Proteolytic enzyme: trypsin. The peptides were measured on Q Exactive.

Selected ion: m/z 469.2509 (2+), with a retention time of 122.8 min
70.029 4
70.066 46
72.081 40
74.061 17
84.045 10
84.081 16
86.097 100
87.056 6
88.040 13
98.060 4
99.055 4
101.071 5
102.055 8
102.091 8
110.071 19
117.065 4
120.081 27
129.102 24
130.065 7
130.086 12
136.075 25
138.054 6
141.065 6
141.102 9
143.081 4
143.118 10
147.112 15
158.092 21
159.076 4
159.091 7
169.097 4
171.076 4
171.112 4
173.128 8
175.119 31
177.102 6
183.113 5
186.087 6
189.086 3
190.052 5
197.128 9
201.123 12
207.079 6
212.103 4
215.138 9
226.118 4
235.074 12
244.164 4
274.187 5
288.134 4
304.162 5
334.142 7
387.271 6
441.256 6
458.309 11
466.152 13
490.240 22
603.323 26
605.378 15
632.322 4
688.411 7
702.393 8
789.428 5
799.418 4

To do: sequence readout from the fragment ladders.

The precursor appears at m/z 469.2509 with charge 2+; its neutral mass is 936.487 Da.

y ladder, starting at 19.018 for water plus a proton, read from the C-terminus:
y1 175.119: +156.101 = R
y2 274.187: +99.068 = V
y3 387.271: +113.084 = L/I
y4 458.309: +71.038 = A
y5 605.378: +147.069 = F
Beyond the last y ion, up to the whole peptide (MH+): 332.12 = a gap, left open

These singly charged ions give only part of the sequence: [332.12 Da]FALVR. L is written for L/I.

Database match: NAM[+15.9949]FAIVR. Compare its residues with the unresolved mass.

332.12 Da is NAM[+15.9949], whose residues add up to 332.115.
Its calculated mass is 936.485 Da, and the precursor gives 936.487.

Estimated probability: 99%
Marked peaks:
  72.081 Imm-V
  86.097 Imm-L/I
  87.056 a1
  120.081 Imm-F
  158.092 a2
  175.119 y1
  186.087 b2
  274.187 y2
  387.271 y3
  458.309 y4
  605.378 y5
  688.411 y6-CH4SO
Looks chimeric with: M[+15.9949]SVIWER, charge 2, m/z 468.73; its peaks: b2 235.074, y2 304.162, b3 334.142, y3 490.240, y4 603.323, y5 702.393, y6 789.428